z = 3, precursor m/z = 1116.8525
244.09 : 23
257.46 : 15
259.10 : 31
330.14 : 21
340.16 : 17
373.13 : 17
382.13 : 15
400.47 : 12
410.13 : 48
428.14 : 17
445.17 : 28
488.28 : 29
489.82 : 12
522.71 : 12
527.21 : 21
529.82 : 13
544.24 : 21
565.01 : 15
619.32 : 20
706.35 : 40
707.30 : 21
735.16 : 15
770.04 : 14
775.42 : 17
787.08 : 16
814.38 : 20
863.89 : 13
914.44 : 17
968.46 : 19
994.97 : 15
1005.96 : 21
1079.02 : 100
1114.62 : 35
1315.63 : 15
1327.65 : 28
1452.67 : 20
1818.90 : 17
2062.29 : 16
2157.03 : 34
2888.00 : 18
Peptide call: SGNADVYENEIPGGQYTNLHFQAHSMGLGNK
Confidence in the match: 0.90
Calculated mass: 3347.5266 Da
Matched intensity: 53%
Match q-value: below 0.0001
Protein's organism: Dicentrarchus labrax
Assigned peaks: y5 at 488.28, y6 at 619.32, y7 at 706.35, y9 at 914.44, y20 at 2157.03, y20(2+) at 1079.02, y26(2+) at 1452.67, b3 at 259.10, b4 at 330.14, b5 at 445.17, b6 at 544.24, b7 at 707.30, b5-NH3 at 428.14, b6-NH3 at 527.21, int(EN) at 244.09, int(PGGQ) at 340.16, int(ENE) at 373.13

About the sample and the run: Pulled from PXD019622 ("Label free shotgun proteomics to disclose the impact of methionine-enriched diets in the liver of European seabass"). The sample was sourced from Dicentrarchus labrax. The sample: material: liver; time: 85 days of feeding. Protease for the digest: trypsin. Spectra from Q Exactive.